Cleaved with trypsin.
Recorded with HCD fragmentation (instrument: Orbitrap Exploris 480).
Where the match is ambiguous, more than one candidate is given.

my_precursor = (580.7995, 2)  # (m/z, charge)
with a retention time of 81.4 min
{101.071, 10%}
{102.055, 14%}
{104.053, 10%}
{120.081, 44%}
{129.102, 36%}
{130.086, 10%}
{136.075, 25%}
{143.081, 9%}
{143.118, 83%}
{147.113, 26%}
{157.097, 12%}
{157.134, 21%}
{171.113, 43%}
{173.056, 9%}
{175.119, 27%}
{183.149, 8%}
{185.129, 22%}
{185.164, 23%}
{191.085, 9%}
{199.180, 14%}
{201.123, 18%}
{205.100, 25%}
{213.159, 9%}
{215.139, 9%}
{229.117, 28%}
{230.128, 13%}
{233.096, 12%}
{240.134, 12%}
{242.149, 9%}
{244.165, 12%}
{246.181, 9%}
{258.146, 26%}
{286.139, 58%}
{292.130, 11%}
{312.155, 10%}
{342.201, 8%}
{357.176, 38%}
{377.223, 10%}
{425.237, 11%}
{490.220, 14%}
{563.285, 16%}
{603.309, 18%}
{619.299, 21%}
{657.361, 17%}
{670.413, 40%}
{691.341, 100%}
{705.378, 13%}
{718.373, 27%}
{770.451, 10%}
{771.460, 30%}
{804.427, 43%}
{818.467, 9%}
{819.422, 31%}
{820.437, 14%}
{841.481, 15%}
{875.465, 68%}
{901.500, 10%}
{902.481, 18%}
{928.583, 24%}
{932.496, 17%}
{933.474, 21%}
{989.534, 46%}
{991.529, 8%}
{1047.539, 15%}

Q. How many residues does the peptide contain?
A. 12 residues long.

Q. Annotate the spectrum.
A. 102.055 imm(E), 104.053 imm(M), 129.102 y1-H2O, 130.086 y1-NH3, 147.113 y1, 173.056 b2, 242.149 int GIA, 246.181 y2, 258.146 a3, 286.139 b3, 357.176 b4, 377.223 y3, 563.285 y5, 691.341 y7, 804.427 y8, 875.465 y9

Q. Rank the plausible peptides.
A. DGIAIGAGEMVK (99%)

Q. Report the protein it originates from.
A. Conserved hypothetical exported protein (RL2570, Q1MG65, Rhizobium johnstonii), residues 276 to 287.

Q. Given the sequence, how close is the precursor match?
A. Since the calculated m/z is 580.8026, the error works out to -5.4 ppm.